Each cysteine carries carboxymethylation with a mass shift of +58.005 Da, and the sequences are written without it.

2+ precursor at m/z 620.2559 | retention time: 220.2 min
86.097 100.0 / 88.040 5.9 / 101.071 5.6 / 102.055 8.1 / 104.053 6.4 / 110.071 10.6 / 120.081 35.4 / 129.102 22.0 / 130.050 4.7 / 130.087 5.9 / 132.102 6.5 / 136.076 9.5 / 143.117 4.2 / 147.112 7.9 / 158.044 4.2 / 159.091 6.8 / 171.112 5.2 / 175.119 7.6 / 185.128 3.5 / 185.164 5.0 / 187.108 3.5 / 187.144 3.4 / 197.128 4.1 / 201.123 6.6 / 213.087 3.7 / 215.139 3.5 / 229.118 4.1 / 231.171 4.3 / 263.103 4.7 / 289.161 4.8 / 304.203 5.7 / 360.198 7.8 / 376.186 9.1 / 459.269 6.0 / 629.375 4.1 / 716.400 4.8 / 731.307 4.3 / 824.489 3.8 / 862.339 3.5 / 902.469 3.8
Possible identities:
#1 ETFMCEFFK 0.90
Bond coverage: 3 of 8
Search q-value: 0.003
Protein match: Ras GTPase-activating protein 2 (RASA2, A0A5K1UQI0)
Position in protein: 563-571
Measured neutral mass: 1238.497 Da
Fragment assignments: y1 +K 147.11; y5 731.31; y6 +M 862.34; y1-18 129.10; y1-17 130.09; b2-18 213.09; a1 102.06; imm(M) 104.05; imm(F) 120.08

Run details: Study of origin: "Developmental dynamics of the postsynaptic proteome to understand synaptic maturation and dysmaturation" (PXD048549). The study's record names Callithrix jacchus and Mus musculus. Sample conditions: health: normal; time: adult; extract: postsynaptic density fraction. Digestion: trypsin. The instrument in this experiment was Q Exactive HF-X; ions were fragmented by HCD.